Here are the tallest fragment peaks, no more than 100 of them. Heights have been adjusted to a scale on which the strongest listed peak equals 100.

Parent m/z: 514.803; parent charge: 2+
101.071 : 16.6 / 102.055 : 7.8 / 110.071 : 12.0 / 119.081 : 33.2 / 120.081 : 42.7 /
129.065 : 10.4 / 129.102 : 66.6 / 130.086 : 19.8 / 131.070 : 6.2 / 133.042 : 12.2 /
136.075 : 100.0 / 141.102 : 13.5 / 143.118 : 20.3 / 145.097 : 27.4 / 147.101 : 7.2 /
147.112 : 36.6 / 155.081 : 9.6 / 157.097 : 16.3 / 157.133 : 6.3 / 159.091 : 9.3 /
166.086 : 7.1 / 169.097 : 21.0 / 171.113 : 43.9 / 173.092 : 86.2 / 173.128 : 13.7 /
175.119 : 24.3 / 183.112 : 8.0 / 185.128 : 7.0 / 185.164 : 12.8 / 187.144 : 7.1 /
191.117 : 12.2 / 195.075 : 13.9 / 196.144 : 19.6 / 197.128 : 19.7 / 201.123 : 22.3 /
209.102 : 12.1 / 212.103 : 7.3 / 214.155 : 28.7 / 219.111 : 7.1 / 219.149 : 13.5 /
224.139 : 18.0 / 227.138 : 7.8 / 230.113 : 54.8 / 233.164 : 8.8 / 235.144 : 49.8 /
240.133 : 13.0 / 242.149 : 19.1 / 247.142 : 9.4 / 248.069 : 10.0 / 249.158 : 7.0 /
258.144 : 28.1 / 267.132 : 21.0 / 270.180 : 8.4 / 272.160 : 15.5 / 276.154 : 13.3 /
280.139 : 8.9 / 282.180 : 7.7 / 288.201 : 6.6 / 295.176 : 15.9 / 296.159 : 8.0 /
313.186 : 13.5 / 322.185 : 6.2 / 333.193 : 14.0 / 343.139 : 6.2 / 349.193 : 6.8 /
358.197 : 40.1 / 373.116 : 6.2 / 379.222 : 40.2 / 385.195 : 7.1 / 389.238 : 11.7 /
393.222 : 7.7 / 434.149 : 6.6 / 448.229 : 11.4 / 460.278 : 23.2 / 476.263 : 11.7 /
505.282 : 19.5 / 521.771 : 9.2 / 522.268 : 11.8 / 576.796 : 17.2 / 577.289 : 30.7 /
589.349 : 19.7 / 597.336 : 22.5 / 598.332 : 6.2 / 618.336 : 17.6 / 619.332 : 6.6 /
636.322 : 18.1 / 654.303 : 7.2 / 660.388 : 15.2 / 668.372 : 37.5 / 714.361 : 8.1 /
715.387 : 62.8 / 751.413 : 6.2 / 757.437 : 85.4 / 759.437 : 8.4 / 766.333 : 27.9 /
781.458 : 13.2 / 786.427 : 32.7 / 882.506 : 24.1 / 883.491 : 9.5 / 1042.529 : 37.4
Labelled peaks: y1 (175.119), y4 (476.263), y5 (589.349), y5++ (295.176), y6 (660.388), y7 (757.437), y7++ (379.222), b2 (173.092), b3 (272.160), y6-NH3++ (322.185), b2-H2O (155.081), a2 (145.097)
Call: TAVPALVMAR - fairly high
Molecular formula: C45H81N13O12S
Calculated monoisotopic mass: 1027.5848 Da
Explained intensity: 18%
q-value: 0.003
Neutral mass: 1027.591 Da
Cleavage: one end was not made by the enzyme

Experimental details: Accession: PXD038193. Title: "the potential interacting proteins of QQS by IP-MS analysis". Material from Arabidopsis thaliana was analysed. The sample: material: anthers; time: flower stage 12-15; genotype: QQS overexpression (35S:QQS-GFP); extract: anti-GFP immunoprecipitation. Digest: trypsin. The mass spectrometer used was LTQ, with HCD as the fragmentation method.